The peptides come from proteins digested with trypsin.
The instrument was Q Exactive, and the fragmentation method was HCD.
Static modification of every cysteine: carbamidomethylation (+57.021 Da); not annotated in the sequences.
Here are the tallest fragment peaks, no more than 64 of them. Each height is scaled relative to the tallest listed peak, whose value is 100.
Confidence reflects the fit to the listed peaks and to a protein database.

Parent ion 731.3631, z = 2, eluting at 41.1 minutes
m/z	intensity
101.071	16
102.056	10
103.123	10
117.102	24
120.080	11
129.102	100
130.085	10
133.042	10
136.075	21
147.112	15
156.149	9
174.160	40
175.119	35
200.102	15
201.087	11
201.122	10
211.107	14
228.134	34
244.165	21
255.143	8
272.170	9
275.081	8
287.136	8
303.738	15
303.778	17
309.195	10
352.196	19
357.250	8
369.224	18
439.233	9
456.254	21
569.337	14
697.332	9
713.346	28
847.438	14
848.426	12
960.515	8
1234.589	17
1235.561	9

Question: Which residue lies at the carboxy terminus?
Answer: It is arginine (R).

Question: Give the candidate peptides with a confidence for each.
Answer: VQCNLDYISPPR, confident

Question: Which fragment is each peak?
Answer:
imm(Q)	101.071
imm(C(cam))	133.042
imm(Y)	136.075
y1	175.119
b2-17	211.107
b2	228.134
y2-17	255.143
y2	272.170
y3-17	352.196
y3	369.224
y4-17	439.233
y4	456.254
y5	569.337
y7	847.438
y8	960.515
y10	1234.589